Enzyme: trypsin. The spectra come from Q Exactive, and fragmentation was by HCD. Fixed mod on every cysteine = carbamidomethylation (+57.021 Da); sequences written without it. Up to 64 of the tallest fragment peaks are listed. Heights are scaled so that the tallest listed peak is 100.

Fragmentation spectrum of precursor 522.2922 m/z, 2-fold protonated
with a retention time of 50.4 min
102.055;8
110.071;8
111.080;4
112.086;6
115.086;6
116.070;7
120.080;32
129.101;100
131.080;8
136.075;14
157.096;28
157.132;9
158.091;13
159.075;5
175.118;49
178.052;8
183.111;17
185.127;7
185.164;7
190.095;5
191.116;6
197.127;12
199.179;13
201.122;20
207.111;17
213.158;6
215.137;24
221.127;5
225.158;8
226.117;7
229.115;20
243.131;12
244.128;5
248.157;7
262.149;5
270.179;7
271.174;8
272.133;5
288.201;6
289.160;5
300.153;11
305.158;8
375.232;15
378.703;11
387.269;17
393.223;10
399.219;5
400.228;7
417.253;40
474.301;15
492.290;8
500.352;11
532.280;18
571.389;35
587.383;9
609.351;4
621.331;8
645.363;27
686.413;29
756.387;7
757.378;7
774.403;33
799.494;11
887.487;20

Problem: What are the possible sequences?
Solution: (+43.01)-IIELDKNR
Posterior probability: 90%

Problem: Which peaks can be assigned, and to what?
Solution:
| m/z | ion |
|---|---|
| 102.06 | imm(E) |
| 112.09 | imm(R-NH3) |
| 129.10 | a1 |
| 157.10 | b1 |
| 158.09 | y1-NH3 |
| 175.12 | y1 |
| 201.12 | internal LD-CO |
| 215.14 | internal IE-CO |
| 229.12 | internal LD |
| 243.13 | internal IE |
| 244.13 | internal DK |
| 270.18 | b2 |
| 272.13 | y2-NH3 |
| 289.16 | y2 |
| 378.70 | y6-H2O++ |
| 399.22 | b3 |
| 400.23 | y3-NH3 |
| 417.25 | y3 |
| 532.28 | y4 |
| 645.36 | y5 |
| 756.39 | y6-H2O |
| 757.38 | y6-NH3 |
| 774.40 | y6 |
| 887.49 | y7 |

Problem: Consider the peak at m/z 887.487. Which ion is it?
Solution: The signal at m/z 887.487 is annotated y7: the last 7 residues (IELDKNR), charge 1+.

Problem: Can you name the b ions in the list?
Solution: b1, b2 and b3.

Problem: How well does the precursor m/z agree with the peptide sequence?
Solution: Calculation gives m/z 522.2958, hence an error of -7.0 ppm.